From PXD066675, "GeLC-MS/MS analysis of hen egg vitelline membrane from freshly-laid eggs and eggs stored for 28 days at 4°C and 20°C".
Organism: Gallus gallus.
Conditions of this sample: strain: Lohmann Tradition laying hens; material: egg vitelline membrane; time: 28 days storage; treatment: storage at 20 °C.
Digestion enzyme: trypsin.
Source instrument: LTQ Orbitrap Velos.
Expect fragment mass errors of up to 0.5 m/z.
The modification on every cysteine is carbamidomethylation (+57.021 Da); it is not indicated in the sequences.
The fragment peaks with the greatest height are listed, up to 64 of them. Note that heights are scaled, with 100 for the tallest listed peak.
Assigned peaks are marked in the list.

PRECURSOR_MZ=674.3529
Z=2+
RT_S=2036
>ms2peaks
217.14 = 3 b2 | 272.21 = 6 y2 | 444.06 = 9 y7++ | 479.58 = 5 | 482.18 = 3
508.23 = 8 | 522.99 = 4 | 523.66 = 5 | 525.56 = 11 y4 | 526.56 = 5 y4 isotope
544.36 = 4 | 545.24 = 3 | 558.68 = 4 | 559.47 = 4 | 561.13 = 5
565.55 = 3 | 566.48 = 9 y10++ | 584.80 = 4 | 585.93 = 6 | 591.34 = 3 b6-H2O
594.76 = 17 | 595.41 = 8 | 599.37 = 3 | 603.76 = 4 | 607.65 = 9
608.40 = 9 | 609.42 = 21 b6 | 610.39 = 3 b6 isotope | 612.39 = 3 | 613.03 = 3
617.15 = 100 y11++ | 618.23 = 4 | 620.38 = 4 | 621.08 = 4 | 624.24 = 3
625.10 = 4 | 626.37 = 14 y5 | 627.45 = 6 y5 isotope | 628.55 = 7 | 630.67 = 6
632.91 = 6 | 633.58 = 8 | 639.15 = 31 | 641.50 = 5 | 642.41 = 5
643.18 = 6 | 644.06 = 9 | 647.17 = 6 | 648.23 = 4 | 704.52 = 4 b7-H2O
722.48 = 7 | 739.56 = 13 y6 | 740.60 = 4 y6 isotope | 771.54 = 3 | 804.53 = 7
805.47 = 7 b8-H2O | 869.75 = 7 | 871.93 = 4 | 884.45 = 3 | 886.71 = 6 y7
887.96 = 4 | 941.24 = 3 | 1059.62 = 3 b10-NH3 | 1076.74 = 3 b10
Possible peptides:
1) DTSSAFITPRPR (prob. 0.99)
Mods: none | Molecular formula: C58H94N18O19 | Backbone bonds with an ion: 7 of 11 | Protein match: Zona pellucida sperm-binding protein 3 (ZP3, P79762) | Organism: Gallus gallus | Observed mass: 1346.691 Da | Cleavage: one end was not made by the enzyme | Stretches of unproven order: S3-A5, P9-R10, P11-R12